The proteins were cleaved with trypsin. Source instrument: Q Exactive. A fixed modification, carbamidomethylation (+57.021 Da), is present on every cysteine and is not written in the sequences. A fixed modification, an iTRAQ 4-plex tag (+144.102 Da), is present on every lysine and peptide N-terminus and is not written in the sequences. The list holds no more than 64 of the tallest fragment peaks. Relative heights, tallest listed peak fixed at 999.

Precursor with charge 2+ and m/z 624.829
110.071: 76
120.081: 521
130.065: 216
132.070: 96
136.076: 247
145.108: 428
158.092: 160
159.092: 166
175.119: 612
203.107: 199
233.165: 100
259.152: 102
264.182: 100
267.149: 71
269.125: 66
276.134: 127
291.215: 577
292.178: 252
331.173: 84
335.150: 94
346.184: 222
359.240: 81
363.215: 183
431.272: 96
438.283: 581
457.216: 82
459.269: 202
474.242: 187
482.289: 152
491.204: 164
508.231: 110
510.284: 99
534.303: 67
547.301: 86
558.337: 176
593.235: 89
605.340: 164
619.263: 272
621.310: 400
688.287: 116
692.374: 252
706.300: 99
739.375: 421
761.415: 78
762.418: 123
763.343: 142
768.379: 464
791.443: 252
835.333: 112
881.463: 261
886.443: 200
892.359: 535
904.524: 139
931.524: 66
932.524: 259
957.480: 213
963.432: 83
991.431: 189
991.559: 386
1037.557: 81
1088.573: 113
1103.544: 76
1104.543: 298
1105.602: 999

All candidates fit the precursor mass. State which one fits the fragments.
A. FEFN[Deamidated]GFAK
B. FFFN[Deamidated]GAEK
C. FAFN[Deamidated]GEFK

Option C: FAFN[Deamidated]GEFK.

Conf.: 85%
Fragment ions: 291.215 [y1]; 438.283 [y2]; 739.375 [y5]; 886.443 [y6]; 957.480 [y7]; 292.178 [b1]; 363.215 [b2]; 510.284 [b3]; 264.182 [a1]; 482.289 [a3]; 120.081 [F immonium]; 145.108 [cleaved tag]